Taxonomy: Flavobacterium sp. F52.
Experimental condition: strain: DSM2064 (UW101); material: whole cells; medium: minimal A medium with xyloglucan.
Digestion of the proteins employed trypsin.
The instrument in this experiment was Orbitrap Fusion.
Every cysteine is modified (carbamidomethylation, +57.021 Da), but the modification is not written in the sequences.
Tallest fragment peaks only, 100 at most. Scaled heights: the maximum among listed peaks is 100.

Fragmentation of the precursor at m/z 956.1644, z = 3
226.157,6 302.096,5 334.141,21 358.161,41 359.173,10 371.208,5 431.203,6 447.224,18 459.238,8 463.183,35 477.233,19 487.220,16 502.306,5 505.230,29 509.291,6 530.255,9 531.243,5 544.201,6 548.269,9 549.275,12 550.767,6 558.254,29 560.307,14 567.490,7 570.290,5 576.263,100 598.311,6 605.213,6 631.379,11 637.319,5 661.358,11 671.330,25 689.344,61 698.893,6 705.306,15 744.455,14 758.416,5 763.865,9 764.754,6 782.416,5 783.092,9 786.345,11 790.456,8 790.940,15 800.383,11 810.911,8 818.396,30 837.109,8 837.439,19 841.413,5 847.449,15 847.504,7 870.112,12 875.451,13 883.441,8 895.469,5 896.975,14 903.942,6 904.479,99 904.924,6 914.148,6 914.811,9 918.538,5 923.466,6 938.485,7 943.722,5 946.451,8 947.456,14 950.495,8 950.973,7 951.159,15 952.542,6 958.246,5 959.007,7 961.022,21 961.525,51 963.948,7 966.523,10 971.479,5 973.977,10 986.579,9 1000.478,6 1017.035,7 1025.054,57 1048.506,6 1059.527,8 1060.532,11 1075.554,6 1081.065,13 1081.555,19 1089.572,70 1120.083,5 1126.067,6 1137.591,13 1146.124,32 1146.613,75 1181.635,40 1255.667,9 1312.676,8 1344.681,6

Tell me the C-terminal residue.
It is lysine (K).

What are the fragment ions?
576.263 b5, 904.479 y15(2+), 1089.572 y18(2+), 689.344 b6, 1025.054 y17(2+), 358.161 b3, 1181.635 y20(2+), 1146.124 y19(2+), 818.396 b7, 558.254 b5-H2O, 505.230 b4, 671.330 b6-H2O, 334.141 internal-DFA, 961.022 y16(2+), 477.233 a4, 837.439 y21(3+) isotope, 447.224 internal-IDFA, 487.220 b4-H2O, 847.449 y14(2+), 744.455 y6, 1137.591 y19-NH3(2+), 875.451 y22(3+), 1081.065 y18-NH3(2+), 631.379 y5, 661.358 a6, 800.383 b7-H2O, 548.269 a5, 986.579 y8, 1312.676 y22(2+), 946.451 b8, 1059.527 b9, 837.109 y21(3+), 950.495 prec-NH3(3+), 790.456 y13(2+), 895.469 y15-H2O(2+)

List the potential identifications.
{"EIDFALEQINNPSYVFEILNELKK": "99%"}